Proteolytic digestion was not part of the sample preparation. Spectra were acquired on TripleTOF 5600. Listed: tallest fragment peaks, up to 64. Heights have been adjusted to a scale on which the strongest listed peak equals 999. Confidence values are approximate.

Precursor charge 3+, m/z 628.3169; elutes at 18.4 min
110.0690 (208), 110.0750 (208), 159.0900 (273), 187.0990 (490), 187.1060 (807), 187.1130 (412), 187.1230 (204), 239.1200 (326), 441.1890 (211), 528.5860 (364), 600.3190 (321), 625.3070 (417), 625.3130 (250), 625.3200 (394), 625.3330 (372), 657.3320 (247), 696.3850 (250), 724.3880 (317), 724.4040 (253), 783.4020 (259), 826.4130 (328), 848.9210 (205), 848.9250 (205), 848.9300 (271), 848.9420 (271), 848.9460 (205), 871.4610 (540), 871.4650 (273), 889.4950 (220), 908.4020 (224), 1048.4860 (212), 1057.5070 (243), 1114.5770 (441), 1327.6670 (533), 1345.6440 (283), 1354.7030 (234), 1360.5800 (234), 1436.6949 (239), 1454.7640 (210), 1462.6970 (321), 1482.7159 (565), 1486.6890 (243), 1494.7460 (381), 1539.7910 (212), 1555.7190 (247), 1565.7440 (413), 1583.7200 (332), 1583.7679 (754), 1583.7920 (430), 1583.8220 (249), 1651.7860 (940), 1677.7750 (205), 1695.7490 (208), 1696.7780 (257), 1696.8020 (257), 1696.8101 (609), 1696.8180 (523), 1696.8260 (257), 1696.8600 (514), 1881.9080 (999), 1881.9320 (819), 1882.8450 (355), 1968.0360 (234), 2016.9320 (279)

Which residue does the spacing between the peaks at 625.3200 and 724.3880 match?
Spacing 99.0680 -> valine (V), residue mass 99.0684.

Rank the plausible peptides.
SPFRHVFWGSGSHTLPA (99%)

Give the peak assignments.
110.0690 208 imm H
110.0750 208 ?
159.0900 273 imm W
187.0990 490 ?
187.1060 807 y2
187.1130 412 ?
187.1230 204 ?
239.1200 326 ?
441.1890 211 ?
528.5860 364 ?
600.3190 321 ?
625.3070 417 ?
625.3130 250 ?
625.3200 394 b5
625.3330 372 y6
657.3320 247 ?
696.3850 250 ?
724.3880 317 b6
724.4040 253 ?
783.4020 259 ?
826.4130 328 y9
848.9210 205 b15^2
848.9250 205 ?
848.9300 271 ?
848.9420 271 ?
848.9460 205 ?
871.4610 540 b7
871.4650 273 ?
889.4950 220 ?
908.4020 224 ?
1048.4860 212 ?
1057.5070 243 ?
1114.5770 441 b9
1327.6670 533 ?
1345.6440 283 b12
1354.7030 234 ?
1360.5800 234 ?
1436.6949 239 ?
1454.7640 210 ?
1462.6970 321 ?
1482.7159 565 b13
1486.6890 243 ?
1494.7460 381 ?
1539.7910 212 ?
1555.7190 247 ?
1565.7440 413 b14-H2O
1583.7200 332 ?
1583.7679 754 b14
1583.7920 430 ?
1583.8220 249 ?
1651.7860 940 ?
1677.7750 205 ?
1695.7490 208 ?
1696.7780 257 ?
1696.8020 257 ?
1696.8101 609 ?
1696.8180 523 ?
1696.8260 257 b15
1696.8600 514 ?
1881.9080 999 ?
1881.9320 819 ?
1882.8450 355 ?
1968.0360 234 ?
2016.9320 279 ?

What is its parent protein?
Transferrin receptor protein 1 (TFRC, P02786), residues 695 to 711.